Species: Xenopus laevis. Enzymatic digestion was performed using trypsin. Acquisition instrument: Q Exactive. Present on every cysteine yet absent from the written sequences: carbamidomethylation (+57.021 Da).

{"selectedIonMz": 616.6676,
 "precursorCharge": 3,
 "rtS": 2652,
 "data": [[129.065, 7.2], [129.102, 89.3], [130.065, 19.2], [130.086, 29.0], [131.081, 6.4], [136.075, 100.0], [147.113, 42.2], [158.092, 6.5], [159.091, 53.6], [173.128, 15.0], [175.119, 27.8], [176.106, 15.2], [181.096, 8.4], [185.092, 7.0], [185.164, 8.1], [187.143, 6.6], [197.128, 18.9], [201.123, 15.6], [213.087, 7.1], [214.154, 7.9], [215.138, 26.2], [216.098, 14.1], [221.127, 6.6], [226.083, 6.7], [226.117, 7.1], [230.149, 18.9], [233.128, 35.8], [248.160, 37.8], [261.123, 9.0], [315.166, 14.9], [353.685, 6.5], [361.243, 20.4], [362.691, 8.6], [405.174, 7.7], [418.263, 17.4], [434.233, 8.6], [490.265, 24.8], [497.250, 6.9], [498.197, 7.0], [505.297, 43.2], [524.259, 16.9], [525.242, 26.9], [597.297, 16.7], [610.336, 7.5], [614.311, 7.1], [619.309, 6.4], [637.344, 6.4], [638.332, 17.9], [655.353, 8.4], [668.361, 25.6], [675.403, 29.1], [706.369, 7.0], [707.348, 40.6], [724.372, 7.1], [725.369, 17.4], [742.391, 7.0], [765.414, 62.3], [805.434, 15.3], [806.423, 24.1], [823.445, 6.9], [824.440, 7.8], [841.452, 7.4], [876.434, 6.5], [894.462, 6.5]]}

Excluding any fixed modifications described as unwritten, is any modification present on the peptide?
No modification to report.

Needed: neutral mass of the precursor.
From (m/z − 1.00728) × 3 we get 1846.981 Da.

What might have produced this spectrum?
{"QLYHLSVIEPYSGLTK": "99%"}

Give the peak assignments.
y1	147.113
y2	248.160
y3	361.243
y4	418.263
y5	505.297
y6	668.361
y7	765.414
y8	894.462
b5	655.353
b6	742.391
b7	841.452
y1-H2O	129.102
y1-NH3	130.086
y2-H2O	230.149
y4-NH3 2+	201.123
b4-H2O	524.259
b4-NH3	525.242
b5-H2O	637.344
b5-NH3	638.332
b6-H2O	724.372
b6-NH3	725.369
b6-H2O 2+	362.691
b7-H2O	823.445
b12-NH3 2+	707.348
a2	214.154
internal LT-CO	187.143
internal LT-H2O	197.128
internal LT	215.138
internal PY-CO	233.128
internal PY	261.123
internal PYSG	405.174
internal PYSGLT	619.309
imm. Y	136.075

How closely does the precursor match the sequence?
-1.0 ppm, based on a calculated m/z of 616.6682.

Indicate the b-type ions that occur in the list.
b5, b6 and b7.